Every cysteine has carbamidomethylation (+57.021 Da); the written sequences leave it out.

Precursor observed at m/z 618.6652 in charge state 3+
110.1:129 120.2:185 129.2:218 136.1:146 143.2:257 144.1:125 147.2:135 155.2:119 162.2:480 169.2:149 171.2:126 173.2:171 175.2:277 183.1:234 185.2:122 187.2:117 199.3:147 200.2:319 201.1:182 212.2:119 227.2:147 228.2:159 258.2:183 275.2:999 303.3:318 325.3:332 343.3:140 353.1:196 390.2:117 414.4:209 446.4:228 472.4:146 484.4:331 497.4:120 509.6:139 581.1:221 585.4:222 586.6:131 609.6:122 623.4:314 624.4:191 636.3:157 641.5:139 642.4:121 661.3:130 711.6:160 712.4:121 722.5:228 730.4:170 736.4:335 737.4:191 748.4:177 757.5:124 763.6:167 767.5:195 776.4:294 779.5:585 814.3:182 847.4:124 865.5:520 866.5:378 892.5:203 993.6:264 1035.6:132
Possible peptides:
  (+26)-IYEDNSLTIGHTPLVR (0.85)
Modifications: an acetaldehyde adduct on the N-terminus
Mass error: +2.9 ppm
Intensity explained: 34%
Backbone bonds with an ion: 10 of 15
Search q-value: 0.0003
Precursor neutral mass: 1852.974 Da
Marked peaks:
110.1,Imm-H
136.1,Imm-Y
175.2,y1
275.2,a2
303.3,b2
390.2,y7²⁺
484.4,y4
497.4,y9²⁺
585.4,y5
661.3,b5
722.5,y6
730.4,b6-H2O
748.4,b6
776.4,y14²⁺
779.5,y7
892.5,y8
993.6,y9

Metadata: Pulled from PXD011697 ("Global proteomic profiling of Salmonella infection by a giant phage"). The material is from Salmonella phage SPN3US. Experimental condition: material: cells; medium: M9CA medium with glucose. Digestion protease: trypsin. Tandem mass spectra were obtained on Orbitrap Fusion Lumos. Fragments were measured at unit resolution, so match them within 0.5 m/z.